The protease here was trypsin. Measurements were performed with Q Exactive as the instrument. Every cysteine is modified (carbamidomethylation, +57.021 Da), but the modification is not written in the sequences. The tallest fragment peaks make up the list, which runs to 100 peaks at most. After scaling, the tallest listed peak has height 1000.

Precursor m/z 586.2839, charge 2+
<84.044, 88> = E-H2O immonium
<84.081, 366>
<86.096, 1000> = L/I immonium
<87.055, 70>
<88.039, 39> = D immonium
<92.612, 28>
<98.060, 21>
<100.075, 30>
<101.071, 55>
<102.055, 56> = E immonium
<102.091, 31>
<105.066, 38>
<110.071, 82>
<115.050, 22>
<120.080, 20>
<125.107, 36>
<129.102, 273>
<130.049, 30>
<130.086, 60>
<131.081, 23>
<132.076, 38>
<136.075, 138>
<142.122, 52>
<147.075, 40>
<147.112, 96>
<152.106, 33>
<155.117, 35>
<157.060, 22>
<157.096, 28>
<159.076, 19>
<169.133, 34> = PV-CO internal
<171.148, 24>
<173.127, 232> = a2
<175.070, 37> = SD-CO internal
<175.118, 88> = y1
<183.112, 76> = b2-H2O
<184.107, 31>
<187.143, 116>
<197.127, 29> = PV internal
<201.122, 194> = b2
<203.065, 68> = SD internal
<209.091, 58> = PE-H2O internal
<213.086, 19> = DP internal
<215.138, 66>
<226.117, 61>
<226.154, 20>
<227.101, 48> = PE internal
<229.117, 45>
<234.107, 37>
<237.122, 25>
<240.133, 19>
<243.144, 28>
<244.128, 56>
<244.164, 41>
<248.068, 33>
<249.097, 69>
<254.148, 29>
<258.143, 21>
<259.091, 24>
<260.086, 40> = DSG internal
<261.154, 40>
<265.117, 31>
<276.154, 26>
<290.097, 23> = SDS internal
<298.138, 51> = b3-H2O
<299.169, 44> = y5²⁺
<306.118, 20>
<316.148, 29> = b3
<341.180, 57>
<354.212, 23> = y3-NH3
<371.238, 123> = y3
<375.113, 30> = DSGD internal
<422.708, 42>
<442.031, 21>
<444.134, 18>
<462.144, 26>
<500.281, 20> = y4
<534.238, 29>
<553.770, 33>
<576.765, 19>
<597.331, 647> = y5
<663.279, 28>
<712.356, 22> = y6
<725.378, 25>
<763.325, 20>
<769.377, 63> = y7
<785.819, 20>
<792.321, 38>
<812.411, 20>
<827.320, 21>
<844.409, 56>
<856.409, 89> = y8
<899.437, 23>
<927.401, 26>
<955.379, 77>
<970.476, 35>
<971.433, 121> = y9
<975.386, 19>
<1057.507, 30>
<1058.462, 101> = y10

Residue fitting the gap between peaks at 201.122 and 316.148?
A gap of 115.026 fits aspartate (D), residue mass 115.027.

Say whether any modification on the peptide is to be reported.
No reportable modification.

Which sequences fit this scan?
LSDSGDPEPVR
Estimated confidence: near certain